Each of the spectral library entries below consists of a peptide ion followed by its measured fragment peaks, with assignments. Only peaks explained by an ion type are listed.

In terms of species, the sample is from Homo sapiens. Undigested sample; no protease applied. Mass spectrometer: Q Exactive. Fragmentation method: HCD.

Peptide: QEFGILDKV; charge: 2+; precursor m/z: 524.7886
84.045/13[immonium E-H2O]  84.081/11[immonium K-NH3]
86.097/100[immonium L/I]  101.071/10[a1]
118.086/8[y1]  120.081/72[immonium F]
230.114/12[a2]  240.098/11[b2-H2O]
241.081/9[b2-NH3]  246.181/24[y2]
258.108/14[b2]  361.208/20[y3]
388.149/16[b3-NH3]  396.239/8[y7++]
445.172/27[b4-NH3]  466.250/12[b8++]
474.293/38[y4]  515.784/51[precursor-H2O++]
557.274/13[b5-H2O]  587.379/8[y5]
644.398/24[y6]  670.358/9[b6-H2O]
785.382/20[b7-H2O]  791.466/23[y7]
P(correct): 0.99

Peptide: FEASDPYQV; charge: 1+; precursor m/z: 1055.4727
120.081/6[immonium F]  136.076/6[immonium Y]
228.134/13[y2-H2O]  246.145/31[y2]
277.118/13[b2]  348.155/9[b3]
389.182/49[internal PYQ]  409.209/8[y3]
489.236/19[y4-NH3]  504.205/9[internal DPYQ]
506.262/100[y4]  550.213/16[b5]
621.293/11[y5]  810.324/18[b7]
920.386/6[b8-H2O]  938.391/17[b8]
P(correct): 0.99

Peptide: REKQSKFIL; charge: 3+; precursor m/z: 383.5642
84.045/10[immonium E-H2O]  84.081/17[immonium K-NH3]
86.097/100[immonium L/I]  101.071/3[immonium Q]
102.055/4[immonium E]  120.081/26[immonium F]
132.102/51[y1]  216.136/4[internal SK]
245.186/2[y2]  262.651/4[b4-H2O++]
271.655/4[b4++]  286.152/5[b2]
370.707/2[b6-NH3++]  377.892/3[precursor-NH3+++]
379.220/10[b6++]  414.247/10[b3]
443.748/20[b7-H2O++]  452.754/22[b7++]
476.287/2[internal SKFI]  500.294/6[b8-H2O++]
500.787/5[b8-NH3++]  509.296/27[b8++]
607.379/3[y5]  757.430/5[b6]
P(correct): 0.99

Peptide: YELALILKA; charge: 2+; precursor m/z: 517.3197
84.045/9[immonium E-H2O]  84.081/10[immonium K-NH3]
86.097/83[immonium L/I]  102.055/9[immonium E]
136.076/100[immonium Y]  201.125/9[y2-NH3]
218.150/23[y2]  265.118/79[a2]
293.113/68[b2]  298.212/25[internal LAL]
331.233/17[y3]  406.198/11[b3]
411.297/25[internal LALI]  444.319/11[y4]
477.234/8[b4]  557.402/16[y5]
590.320/8[b5]  628.439/22[y6]
741.522/47[y7]  870.569/14[y8]
P(correct): 0.99

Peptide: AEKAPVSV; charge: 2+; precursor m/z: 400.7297
60.045/22[immonium S]  70.066/23[immonium P]
72.082/100[immonium V]  84.045/16[immonium E-H2O]
84.081/26[immonium K-NH3]  102.055/11[immonium E]
118.087/72[y1]  169.097/5[internal AP]
169.134/5[internal PV-CO]  173.092/25[a2]
187.108/12[y2-H2O]  197.128/6[internal PV]
201.087/16[b2]  205.118/90[y2]
240.135/4[b5-H2O++]  249.140/7[b5++]
268.165/6[internal APV]  284.160/4[internal PVS]
329.183/6[b3]  342.189/5[b7++]
382.209/9[b4-H2O]  396.260/15[internal KAPV]
472.277/4[y5]  497.268/6[b5]
568.345/6[a6]  578.330/5[b6-H2O]
596.341/26[b6]  600.372/18[y6]
665.362/6[b7-H2O]  683.374/12[b7]
729.418/4[y7]
P(correct): 0.99